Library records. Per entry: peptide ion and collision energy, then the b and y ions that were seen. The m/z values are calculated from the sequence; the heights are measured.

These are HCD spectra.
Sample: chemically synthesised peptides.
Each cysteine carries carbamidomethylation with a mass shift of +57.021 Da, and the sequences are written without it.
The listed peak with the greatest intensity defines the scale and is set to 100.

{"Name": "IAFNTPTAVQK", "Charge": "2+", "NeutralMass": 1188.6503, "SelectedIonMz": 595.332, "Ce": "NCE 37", "mz": [147.113,185.128,275.171,322.192,332.197,372.716,374.240,445.277,546.325,643.377,744.425,858.468,1005.536,1076.573], "intensity": [16,82,35,10,6,2,30,25,14,100,25,19,12,8], "assignment": ["y1","b2","y2","y6++","b3","y7++","y3","y4","y5","y6","y7","y8","y9","y10"]}

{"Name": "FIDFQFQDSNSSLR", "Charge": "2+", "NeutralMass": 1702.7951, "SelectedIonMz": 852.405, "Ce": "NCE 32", "mz": [175.119,261.160,288.203,375.235,376.187,462.267,523.255,576.310,651.314,663.342,778.369,798.382,906.428,1053.496,1181.555,1328.623,1443.650], "intensity": [20,41,6,10,88,12,8,10,5,62,46,2,58,100,34,22,36], "assignment": ["y1","b2","y2","y3","b3","y4","b4","y5","b5","y6","y7","b6","y8","y9","y10","y11","y12"]}

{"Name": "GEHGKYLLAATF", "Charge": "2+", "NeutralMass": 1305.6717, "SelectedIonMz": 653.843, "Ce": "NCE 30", "mz": [166.086,187.071,267.134,324.130,338.171,381.152,393.201,409.208,449.743,485.261,509.247,520.780,522.292,560.811,571.304,672.310,785.394,798.440,898.478,969.515,983.556,1040.552], "intensity": [36,3,100,20,8,7,5,5,14,33,9,40,5,12,24,9,21,3,33,35,8,44], "assignment": ["y1","b2","y2","b3","y3","b4","b7++","y4","b8++","b9++","b5","b10++","y5","y10++","b11++","b6","b7","y7","b8","b9","y9","b10"]}

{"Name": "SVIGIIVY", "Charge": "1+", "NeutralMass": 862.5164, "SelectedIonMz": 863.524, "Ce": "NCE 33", "mz": [187.108,281.150,300.192,357.213,470.297,583.381], "intensity": [17,6,14,100,50,14], "assignment": ["b2","y2","b3","b4","b5","b6"]}

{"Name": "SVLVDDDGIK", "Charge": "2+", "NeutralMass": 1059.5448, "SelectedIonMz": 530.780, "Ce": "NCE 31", "mz": [147.113,187.108,260.197,300.192,317.218,432.245,437.729,487.264,547.272,662.299,761.368,874.452], "intensity": [34,67,18,22,15,10,6,9,9,61,58,100], "assignment": ["y1","b2","y2","b3","y3","y4","y8++","y9++","y5","y6","y7","y8"]}

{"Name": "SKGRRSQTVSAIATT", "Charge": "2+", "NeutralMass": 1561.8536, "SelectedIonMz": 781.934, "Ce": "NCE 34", "mz": [221.113,429.257,451.252,500.786,544.302,579.821,585.358,636.363,671.881,672.390,674.371,722.405], "intensity": [27,9,9,9,36,100,9,91,91,45,18,45], "assignment": ["y2","b4","b8++","b9++","b10++","b11++","b5","b12++","b13++","b6","y13++","b14++"]}

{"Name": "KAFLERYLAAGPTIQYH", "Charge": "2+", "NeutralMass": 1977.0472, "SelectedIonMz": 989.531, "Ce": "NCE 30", "mz": [156.077,200.139,319.140,347.208,447.199,460.292,511.295,546.814,560.283,582.332,589.334,610.843,659.369,661.330,709.893,745.436,758.383,766.435,815.405,816.431,830.464,886.442,889.965,908.499,911.996,925.483,957.479,1021.583,1070.563,1092.620,1163.657,1220.679,1233.626,1389.727,1418.779,1531.863], "intensity": [100,2,66,2,29,3,2,1,9,2,3,4,3,3,21,6,10,13,19,8,30,12,7,4,21,4,12,15,2,17,23,13,2,1,2,2], "assignment": ["y1","b2","y2","b3","y3","b4","b8++","b9++","y4","b10++","b5","b11++","b12++","y5","b13++","b6","y6","b14++","y7","y14++","b15++","y8","y15++","b7","b16++","y16++","y9","b8","y10","b9","b10","b11","y11","y12","b13","b14"]}

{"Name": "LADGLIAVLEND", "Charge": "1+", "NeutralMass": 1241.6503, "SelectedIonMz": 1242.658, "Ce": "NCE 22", "mz": [357.177,377.130,470.261,490.214,583.345,589.283,654.382,660.320,753.451,773.404,866.535,886.488,943.509,995.577,1058.536,1109.620], "intensity": [2,4,15,5,22,9,36,35,100,12,57,3,4,55,16,26], "assignment": ["b4","y3","b5","y4","b6","y5","b7","y6","b8","y7","b9","y8","y9","b10","y10","b11"]}

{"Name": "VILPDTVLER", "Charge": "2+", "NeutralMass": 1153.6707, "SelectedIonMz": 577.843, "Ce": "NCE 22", "mz": [213.160,326.244,415.224,471.766,617.362,732.389,829.441,942.525], "intensity": [62,31,29,65,2,3,100,36], "assignment": ["b2","b3","y7++","y8++","y5","y6","y7","y8"]}

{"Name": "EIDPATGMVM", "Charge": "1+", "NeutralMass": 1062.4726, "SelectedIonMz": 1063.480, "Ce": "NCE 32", "mz": [243.134,249.127,358.161,526.251,538.236,627.298,684.320,706.326,815.360,914.429], "intensity": [15,26,24,24,13,46,72,73,100,16], "assignment": ["b2","y2","b3","b5","y5","b6","b7","y7","b8","b9"]}